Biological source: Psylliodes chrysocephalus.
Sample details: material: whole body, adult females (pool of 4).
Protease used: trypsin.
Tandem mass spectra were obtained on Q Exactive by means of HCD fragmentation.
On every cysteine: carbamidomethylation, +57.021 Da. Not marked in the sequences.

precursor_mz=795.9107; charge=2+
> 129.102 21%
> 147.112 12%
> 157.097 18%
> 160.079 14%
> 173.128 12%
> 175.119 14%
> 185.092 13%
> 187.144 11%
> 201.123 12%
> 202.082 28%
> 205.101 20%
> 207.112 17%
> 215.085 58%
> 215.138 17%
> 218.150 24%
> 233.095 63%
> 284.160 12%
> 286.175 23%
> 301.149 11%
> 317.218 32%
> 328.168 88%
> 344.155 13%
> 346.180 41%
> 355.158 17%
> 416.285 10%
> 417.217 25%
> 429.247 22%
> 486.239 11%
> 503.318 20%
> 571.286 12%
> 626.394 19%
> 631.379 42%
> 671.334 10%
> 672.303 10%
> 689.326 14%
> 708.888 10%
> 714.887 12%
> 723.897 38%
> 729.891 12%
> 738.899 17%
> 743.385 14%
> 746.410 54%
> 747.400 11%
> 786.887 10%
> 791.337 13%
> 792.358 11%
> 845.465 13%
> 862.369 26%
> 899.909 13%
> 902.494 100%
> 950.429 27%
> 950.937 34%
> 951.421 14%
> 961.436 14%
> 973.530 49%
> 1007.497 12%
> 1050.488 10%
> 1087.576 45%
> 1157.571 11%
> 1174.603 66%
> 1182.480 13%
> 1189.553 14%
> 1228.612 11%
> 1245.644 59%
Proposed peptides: {"MTIASNAGVDGASVVAK": "almost certain, 99%"}
Formula: C66H115N19O24S
Monoisotopic mass: 1589.8083 Da
Precursor error: -0.9 ppm
Cleavages seen: 14 of 16
Protein: Heat shock protein 60 (PSYICH_LOCUS5793, A0A9P0CME0)
Location: 477-493
Organism: Psylliodes chrysocephalus
Neutral mass: 1589.807 Da
Cleavage: one end was not made by the enzyme
Order taken from the database: M1-T2, G11-A12
Peak labels:
y(1): 147.112
y(2): 218.150
y(3): 317.218
y(4): 416.285
y(5): 503.318
y(7): 631.379
y(8): 746.410
y(9): 845.465
y(10): 902.494
y(11): 973.530
y(12): 1087.576
y(13): 1174.603
y(14): 1245.644
b(2): 233.095
b(3): 346.180
b(4): 417.217
b(7): 689.326
y(1)-H2O: 129.102
y(2)-NH3: 201.123
y(13)-NH3: 1157.571
y(14)-NH3: 1228.612
b(2)-H2O: 215.085
b(3)-H2O: 328.168
b(5)-H2O: 486.239
b(7)-NH3: 672.303
a(2): 205.101
GV internal: 157.097
TI-CO internal: 187.144
SN internal: 202.082
TI internal: 215.138
TIA internal: 286.175
ASNA internal: 344.155